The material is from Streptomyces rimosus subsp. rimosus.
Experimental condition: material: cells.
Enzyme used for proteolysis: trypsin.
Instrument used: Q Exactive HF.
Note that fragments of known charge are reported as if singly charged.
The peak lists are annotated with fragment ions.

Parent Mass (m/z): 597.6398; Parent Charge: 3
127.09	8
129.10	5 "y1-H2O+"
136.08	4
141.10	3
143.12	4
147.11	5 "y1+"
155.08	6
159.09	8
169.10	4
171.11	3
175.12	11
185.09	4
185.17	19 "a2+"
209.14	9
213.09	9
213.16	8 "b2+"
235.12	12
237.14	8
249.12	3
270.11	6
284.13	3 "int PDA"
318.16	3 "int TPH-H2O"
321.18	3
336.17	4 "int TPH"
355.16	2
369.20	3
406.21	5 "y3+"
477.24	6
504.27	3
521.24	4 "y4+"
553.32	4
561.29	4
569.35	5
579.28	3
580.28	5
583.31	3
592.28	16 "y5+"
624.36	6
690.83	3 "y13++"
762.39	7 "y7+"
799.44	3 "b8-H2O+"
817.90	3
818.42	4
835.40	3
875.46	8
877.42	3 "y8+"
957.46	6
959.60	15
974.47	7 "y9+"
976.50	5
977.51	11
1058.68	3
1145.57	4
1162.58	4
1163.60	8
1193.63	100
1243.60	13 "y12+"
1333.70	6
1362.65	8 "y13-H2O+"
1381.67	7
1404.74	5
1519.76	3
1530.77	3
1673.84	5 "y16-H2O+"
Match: VLTPHPATPDAVADC[Carbamidomethyl]VK
Assignment confidence: very strong
Mods: carbamidomethylation on C15 | Elemental formula: C78H127N21O25S | Error: -3.2 ppm | Matched intensity: 26% | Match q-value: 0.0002 | Protein match: Polyphosphate glucokinase (ppgK, A0ABY3YZ11) | Location: 32-48